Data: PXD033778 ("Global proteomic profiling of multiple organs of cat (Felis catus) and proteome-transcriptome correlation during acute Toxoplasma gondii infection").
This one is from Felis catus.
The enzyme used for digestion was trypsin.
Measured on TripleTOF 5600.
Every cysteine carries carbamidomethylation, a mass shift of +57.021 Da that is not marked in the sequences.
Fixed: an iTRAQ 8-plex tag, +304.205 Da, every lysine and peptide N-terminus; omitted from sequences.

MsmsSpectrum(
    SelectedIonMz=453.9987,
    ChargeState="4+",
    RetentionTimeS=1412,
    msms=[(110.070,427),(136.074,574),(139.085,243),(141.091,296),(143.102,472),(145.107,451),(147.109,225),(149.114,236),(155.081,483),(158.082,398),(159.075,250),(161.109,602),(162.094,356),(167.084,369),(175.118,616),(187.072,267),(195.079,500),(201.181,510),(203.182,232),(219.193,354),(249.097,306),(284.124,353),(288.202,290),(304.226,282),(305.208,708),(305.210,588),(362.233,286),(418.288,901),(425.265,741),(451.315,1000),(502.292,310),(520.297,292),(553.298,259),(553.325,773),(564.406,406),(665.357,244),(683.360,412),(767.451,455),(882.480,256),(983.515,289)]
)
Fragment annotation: 175.118 y1; 288.202 y2; 425.265 y3; 553.325 y4; 767.451 y6; 882.480 y7; 983.515 y8; 418.288 b1; 284.124 internal PGE; 110.070 immonium H; 305.210 whole tag
ID: IPGEETDTIQHIR
Chance of being right: 0.99
Modified residues: only the fixed ones
Calculated monoisotopic mass: 1811.9684 Da
Neutral mass: 1811.966 Da